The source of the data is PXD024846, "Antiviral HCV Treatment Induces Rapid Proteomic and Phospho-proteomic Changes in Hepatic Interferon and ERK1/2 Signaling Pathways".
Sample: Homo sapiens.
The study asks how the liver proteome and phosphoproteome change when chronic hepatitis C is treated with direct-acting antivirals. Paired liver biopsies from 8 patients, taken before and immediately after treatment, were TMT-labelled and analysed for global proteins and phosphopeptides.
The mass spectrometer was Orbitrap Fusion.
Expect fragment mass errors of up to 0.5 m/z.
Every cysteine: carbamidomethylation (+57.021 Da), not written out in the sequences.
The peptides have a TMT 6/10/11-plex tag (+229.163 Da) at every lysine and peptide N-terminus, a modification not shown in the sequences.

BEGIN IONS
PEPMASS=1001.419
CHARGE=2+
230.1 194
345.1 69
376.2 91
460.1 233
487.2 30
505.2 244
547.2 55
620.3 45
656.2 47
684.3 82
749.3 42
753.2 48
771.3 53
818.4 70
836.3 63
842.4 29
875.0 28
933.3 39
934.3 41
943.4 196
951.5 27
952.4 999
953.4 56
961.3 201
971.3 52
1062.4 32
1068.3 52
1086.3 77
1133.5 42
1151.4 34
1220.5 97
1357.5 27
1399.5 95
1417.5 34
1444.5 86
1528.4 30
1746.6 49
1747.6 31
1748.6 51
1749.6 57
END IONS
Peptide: DDSHSAEDS(+79.97)EDEK (confidence 0.95)
Mods: phosphorylation on S9 | Cleavages seen: 12 of 12 | Protein's organism: Homo sapiens | Measured neutral mass: 2000.823 Da | Residues the ladder does not order: none
What each peak is:
m/z 376.2: y_1
m/z 505.2: y_2
m/z 620.3: y_3
m/z 749.3: y_4
m/z 345.1: b_1
m/z 460.1: b_2
m/z 547.2: b_3
m/z 684.3: b_4
m/z 771.3: b_5
m/z 842.4: b_6
m/z 971.3: b_7
m/z 1086.3: b_8
m/z 487.2: y_2-H2O
m/z 818.4: y_5-H3PO4
m/z 933.3: y_6-H3PO4
m/z 1062.4: y_7-H3PO4
m/z 1133.5: y_8-H3PO4
m/z 1220.5: y_9-H3PO4
m/z 1357.5: y_10-H3PO4
m/z 1444.5: y_11-H3PO4
m/z 753.2: b_5-H2O
m/z 1068.3: b_8-H2O
m/z 1399.5: b_11-H3PO4
m/z 1528.4: b_12-H3PO4
m/z 656.2: a_4
m/z 943.4: a_7
m/z 952.4: parent-H3PO4^2